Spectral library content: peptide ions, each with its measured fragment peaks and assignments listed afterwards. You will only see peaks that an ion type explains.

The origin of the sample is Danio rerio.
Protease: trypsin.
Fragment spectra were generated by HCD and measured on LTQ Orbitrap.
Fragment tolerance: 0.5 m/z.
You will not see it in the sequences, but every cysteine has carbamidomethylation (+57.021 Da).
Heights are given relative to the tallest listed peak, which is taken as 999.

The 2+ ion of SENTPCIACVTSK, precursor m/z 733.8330
129.07 (rel. 46) <y1-H2O>,
130.12 (rel. 48) <y1-NH3>,
189.07 (rel. 83) <a2>,
216.14 (rel. 134) <y2-H2O>,
217.08 (rel. 236) <b2>,
234.08 (rel. 35) <y2>,
331.17 (rel. 101) <b3>,
335.20 (rel. 129) <y3>,
414.18 (rel. 62) <b4-H2O>,
432.16 (rel. 168) <b4>,
518.26 (rel. 238) <y9++>,
568.67 (rel. 90) <y10++>,
594.35 (rel. 106) <y5>,
616.81 (rel. 181) <y11-H2O++>,
665.27 (rel. 169) <y6>,
724.88 (rel. 200) <precursor-H2O++>,
778.36 (rel. 95) <y7>,
802.44 (rel. 40) <b7>,
938.40 (rel. 137) <y8>,
939.48 (rel. 35) <y8 iso1>,
1017.47 (rel. 35) <y9-H2O>,
1035.42 (rel. 999) <y9>,
1036.41 (rel. 418) <y9 iso1>,
1136.45 (rel. 90) <y10>,
1137.50 (rel. 51) <y10 iso1>,
1250.57 (rel. 79) <y11>,
1251.75 (rel. 21) <y11 iso1>
Conf.: 0.99

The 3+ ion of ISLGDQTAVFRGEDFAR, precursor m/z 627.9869
173.02 (rel. 393) <a2>,
175.08 (rel. 177) <y1>,
201.10 (rel. 204) <b2>,
286.11 (rel. 63) <a3>,
393.17 (rel. 442) <y3>,
394.19 (rel. 81) <y3 iso1>,
508.23 (rel. 72) <y4>,
548.81 (rel. 89) <y9++>,
635.08 (rel. 126) <y11++>,
694.35 (rel. 200) <y6>,
698.75 (rel. 218) <y12++>,
747.26 (rel. 129) <y13-H2O++>,
785.03 (rel. 779) <y14++>,
841.51 (rel. 756) <y15++>,
885.14 (rel. 999) <y16++>,
980.47 (rel. 211) <y8-NH3>,
1079.55 (rel. 145) <y9-NH3>,
1080.73 (rel. 70) <y9-NH3 iso1>,
1251.60 (rel. 36) <y11-NH3>
Conf.: 0.99

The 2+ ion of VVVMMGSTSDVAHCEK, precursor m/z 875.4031
147.13 (rel. 167) <y1>,
171.22 (rel. 485) <a2>,
199.15 (rel. 738) <b2>,
298.29 (rel. 880) <b3>,
401.28 (rel. 256) <a4>,
661.37 (rel. 545) <y12++>,
727.00 (rel. 999) <y13++>,
858.25 (rel. 372) <y7>,
866.63 (rel. 275) <precursor-H2O++>,
945.38 (rel. 136) <y8>,
1046.49 (rel. 113) <y9>,
1190.56 (rel. 501) <y11>,
1321.58 (rel. 403) <y12>,
1452.52 (rel. 119) <y13>,
1533.62 (rel. 71) <y14-H2O>,
1534.66 (rel. 132) <y14-NH3>,
1535.75 (rel. 37) <y14-NH3 iso1>,
1551.58 (rel. 40) <y14>
Conf.: 0.99